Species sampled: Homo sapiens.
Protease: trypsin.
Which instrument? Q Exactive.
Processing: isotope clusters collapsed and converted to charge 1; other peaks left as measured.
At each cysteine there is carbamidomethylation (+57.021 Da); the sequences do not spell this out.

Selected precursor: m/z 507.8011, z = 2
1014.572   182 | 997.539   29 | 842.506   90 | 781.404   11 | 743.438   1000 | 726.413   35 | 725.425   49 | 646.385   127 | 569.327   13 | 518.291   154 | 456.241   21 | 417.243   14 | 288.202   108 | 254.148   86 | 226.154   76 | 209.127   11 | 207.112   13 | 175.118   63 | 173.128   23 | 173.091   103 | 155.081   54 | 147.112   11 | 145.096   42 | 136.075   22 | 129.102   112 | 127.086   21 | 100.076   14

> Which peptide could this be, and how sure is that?
1. ATVPKTEIR: 99%

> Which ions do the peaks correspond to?
a2 145.096; b2-18 155.081; b2 173.091; y1 175.118; PK internal 226.154; b3-18 254.148; y2 288.202; y3 417.243; PKTE internal 456.241; y4 518.291; PKTEI internal 569.327; y5 646.385; y6-18 725.425; y6-17 726.413; y6 743.438; y7 842.506

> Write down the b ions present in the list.
b2.

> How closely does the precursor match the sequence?
Since the calculated m/z is 507.8007, the error works out to +0.7 ppm.

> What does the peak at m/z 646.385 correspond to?
The annotation at m/z 646.385 is y5, which stands for the last 5 residues (KTEIR), charge 1+.